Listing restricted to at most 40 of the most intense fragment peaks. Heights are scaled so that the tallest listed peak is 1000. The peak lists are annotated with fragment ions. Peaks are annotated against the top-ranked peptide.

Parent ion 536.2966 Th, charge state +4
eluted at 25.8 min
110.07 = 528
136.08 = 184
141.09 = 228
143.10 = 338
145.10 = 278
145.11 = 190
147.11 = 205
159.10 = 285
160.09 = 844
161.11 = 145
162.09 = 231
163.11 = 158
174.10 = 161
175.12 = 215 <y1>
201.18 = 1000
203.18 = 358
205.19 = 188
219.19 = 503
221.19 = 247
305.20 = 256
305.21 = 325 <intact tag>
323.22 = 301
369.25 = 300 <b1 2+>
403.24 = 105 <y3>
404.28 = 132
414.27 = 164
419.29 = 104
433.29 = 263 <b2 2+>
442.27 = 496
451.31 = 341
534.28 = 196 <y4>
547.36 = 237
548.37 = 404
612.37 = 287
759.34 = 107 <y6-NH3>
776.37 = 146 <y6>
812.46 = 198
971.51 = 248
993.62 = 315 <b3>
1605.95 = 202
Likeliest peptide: [iTRAQ8plex]-K[iTRAQ8plex]QQMLENQMEVR
Match confidence: 90%
Monoisotopic mass: 2141.1547 Da
Error: +1.2 ppm
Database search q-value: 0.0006
From protein: Spectrin beta chain, non-erythrocytic 1 (Sptbn1, Q62261)
Measured neutral mass: 2141.157 Da
Order not fixed by the main ion series: M4-E6, N7-Q8, E10-V11

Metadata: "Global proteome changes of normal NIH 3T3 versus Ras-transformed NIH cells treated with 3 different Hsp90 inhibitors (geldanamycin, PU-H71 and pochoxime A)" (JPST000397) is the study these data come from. The origin of the sample is Mus musculus. Conditions of this sample: material: cultured fibroblast cells; time: 24 h treatment; medium: DMEM with 10% fetal bovine serum; mixed in run: normal NIH-3T3 and Ras-transformed NIH-3T3 cells treated with vehicle (DMSO), geldanamycin, PU-H71 or pochoxime A. Digestion: trypsin. Instrument = TripleTOF 5600.